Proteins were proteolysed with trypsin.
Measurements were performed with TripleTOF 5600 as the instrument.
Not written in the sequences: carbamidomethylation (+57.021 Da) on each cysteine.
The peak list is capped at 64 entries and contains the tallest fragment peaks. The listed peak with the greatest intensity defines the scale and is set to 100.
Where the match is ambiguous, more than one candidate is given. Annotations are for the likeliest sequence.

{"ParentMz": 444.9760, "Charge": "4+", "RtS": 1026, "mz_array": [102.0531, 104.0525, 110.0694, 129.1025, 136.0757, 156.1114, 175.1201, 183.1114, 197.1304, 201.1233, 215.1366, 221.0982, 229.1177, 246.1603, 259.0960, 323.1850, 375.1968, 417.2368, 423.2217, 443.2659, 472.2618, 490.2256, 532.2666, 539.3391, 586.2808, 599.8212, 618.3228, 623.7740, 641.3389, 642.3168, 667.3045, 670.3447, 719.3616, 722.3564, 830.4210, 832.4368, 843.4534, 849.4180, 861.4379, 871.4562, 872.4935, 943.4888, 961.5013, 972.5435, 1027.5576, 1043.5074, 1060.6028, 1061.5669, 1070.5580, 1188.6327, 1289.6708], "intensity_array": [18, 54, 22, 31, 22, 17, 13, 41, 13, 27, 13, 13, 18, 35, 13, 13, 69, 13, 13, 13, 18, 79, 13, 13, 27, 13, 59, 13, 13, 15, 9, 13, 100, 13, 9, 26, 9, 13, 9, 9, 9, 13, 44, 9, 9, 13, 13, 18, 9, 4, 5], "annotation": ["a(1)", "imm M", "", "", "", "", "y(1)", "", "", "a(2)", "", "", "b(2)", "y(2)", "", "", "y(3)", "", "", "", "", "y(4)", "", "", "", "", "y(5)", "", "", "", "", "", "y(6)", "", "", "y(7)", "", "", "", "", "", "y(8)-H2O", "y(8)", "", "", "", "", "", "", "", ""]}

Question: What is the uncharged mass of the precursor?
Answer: Result 1775.875 Da; calc: (m/z − 1.00728) × 4.

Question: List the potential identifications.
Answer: EVMDNKVEITKDEAR
Confidence in the match: secure, 99%